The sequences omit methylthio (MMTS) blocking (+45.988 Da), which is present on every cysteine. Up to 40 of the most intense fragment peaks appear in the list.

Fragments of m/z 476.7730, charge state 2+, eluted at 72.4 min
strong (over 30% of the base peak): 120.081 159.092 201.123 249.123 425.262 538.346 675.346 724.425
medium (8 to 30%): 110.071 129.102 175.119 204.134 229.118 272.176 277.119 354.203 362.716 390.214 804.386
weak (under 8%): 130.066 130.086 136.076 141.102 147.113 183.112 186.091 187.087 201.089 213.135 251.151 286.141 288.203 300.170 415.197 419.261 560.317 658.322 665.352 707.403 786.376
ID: DLWLHIR (near certain)
Modified residues: none; Molecular formula: C45H69N13O10; Calculated mass: 951.5290 Da; Bond coverage: 6 of 6; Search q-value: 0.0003; Residues whose order the peaks leave open: none
Ion assignments: H immonium 110.071 | W immonium 159.092 | y1 175.119 | a2 201.123 | b2 229.118 | int. LH 251.151 | int. LW-CO 272.176 | y2 288.203 | int. LW 300.170 | y5-NH3²⁺ 354.203 | y5²⁺ 362.716 | b3 415.197 | y6²⁺ 419.261 | y3 425.262 | y4 538.346 | y5-NH3 707.403 | y5 724.425

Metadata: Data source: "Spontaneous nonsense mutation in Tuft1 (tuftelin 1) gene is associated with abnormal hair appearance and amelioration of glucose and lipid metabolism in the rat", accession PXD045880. The biological source of the sample is Rattus norvegicus. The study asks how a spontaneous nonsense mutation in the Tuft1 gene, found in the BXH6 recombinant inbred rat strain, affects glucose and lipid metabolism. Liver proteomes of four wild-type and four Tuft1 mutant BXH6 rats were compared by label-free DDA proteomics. Sample details: strain: BXH6 recombinant inbred; material: liver; genotype: Tuft1 nonsense mutant. Proteolytic enzyme: trypsin. The fragmentation method was HCD, and the measurements were made on Orbitrap Exploris 480.